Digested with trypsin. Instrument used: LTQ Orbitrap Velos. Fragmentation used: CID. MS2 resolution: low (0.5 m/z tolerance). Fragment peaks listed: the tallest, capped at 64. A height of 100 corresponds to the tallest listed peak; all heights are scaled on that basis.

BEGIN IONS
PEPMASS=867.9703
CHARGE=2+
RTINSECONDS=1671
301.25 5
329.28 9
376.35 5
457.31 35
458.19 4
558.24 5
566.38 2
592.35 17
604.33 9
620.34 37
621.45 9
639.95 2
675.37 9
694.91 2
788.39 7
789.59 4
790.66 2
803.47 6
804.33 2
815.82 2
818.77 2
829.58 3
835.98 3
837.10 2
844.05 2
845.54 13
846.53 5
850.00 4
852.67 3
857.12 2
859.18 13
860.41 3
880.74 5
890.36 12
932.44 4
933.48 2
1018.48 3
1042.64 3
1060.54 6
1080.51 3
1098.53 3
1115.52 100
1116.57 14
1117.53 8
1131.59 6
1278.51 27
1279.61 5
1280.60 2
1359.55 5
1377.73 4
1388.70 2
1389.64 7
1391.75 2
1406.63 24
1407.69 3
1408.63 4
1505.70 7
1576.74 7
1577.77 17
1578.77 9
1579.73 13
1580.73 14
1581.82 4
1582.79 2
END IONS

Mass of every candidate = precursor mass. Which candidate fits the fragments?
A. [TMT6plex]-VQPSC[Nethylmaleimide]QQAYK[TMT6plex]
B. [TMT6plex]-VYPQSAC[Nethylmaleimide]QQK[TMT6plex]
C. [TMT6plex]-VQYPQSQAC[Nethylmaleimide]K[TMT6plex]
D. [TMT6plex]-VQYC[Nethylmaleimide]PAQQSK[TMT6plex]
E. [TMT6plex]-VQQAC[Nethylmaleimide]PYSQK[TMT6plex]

C = [TMT6plex]-VQYPQSQAC[Nethylmaleimide]K[TMT6plex]. A count of matched b and y ions gives 7 for A, 7 for B, 19 for C, 11 for D and 7 for E.

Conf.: confident, 99%
Interpreted peaks:
301.25: a1
329.28: b1
376.35: y1
457.31: b2
458.19: b2 isotope
558.24: y7^2
592.35: a3
604.33: y2
620.34: b3
621.45: b3 isotope
675.37: y3
803.47: y4
804.33: y4 isotope
845.54: b5
846.53: b5 isotope
859.18: p-H2O^2
890.36: y5
932.44: b6
933.48: b6 isotope
1018.48: y6
1042.64: b7-H2O
1060.54: b7
1098.53: y7-NH3
1115.52: y7
1116.57: y7 isotope
1131.59: b8
1278.51: y8
1279.61: y8 isotope
1359.55: b9
1388.70: y9-H2O
1389.64: y9-NH3
1406.63: y9
1407.69: y9 isotope